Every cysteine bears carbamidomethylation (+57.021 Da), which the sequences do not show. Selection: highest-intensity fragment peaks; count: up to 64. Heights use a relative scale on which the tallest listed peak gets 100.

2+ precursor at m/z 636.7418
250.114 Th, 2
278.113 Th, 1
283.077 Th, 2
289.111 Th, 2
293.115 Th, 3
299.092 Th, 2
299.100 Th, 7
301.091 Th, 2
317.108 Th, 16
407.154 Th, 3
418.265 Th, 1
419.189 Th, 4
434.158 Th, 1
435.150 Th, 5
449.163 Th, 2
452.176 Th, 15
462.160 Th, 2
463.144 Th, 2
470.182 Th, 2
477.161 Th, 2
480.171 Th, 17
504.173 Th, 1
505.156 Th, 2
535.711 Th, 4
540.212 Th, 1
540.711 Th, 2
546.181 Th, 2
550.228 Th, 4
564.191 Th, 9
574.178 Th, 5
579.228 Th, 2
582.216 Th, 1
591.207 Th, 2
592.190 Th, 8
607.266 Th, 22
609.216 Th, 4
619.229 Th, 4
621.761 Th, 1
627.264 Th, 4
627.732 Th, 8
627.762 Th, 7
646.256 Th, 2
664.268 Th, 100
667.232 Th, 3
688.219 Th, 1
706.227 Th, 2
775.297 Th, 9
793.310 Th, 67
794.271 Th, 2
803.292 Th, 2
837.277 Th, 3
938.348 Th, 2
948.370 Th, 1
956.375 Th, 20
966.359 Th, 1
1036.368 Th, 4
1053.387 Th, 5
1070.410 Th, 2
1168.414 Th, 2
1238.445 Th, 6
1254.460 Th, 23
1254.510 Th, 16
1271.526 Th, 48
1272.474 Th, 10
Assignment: DSNYEGGMDER, 99%
Modified residues: none; Elemental formula: C49H73N15O23S; Monoisotopic mass: 1271.4724 Da
Labelled peaks: {"NY internal": 278.11, "a3+": 289.11, "YE internal": 293.12, "b3-H2O+": 299.10, "b3+": 317.11, "NYE internal": 407.15, "y3+": 419.19, "a4+": 452.18, "b4-H2O+": 462.16, "b4-NH3+": 463.14, "y8-NH3++": 470.18, "b4+": 480.17, "y9++": 535.71, "y4+": 550.23, "y10++": 579.23, "b5-H2O+": 591.21, "b5-NH3+": 592.19, "b5+": 609.22, "prec-H2O++": 627.73, "y6-H2O+": 646.26, "y6+": 664.27, "b7-NH3+": 706.23, "y7-H2O+": 775.30, "y7+": 793.31, "b8-NH3+": 837.28, "y8+": 956.38, "y9-NH3+": 1053.39, "y9+": 1070.41, "prec+": 1272.47}

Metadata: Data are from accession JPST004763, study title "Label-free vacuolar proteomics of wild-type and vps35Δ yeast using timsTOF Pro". This one is from Saccharomyces cerevisiae. Recorded for this sample: strain: BY4741; material: isolated vacuoles; genotype: vps35 deletion; time: stationary phase. The protease used was trypsin. Mass spectrometer: timsTOF Pro.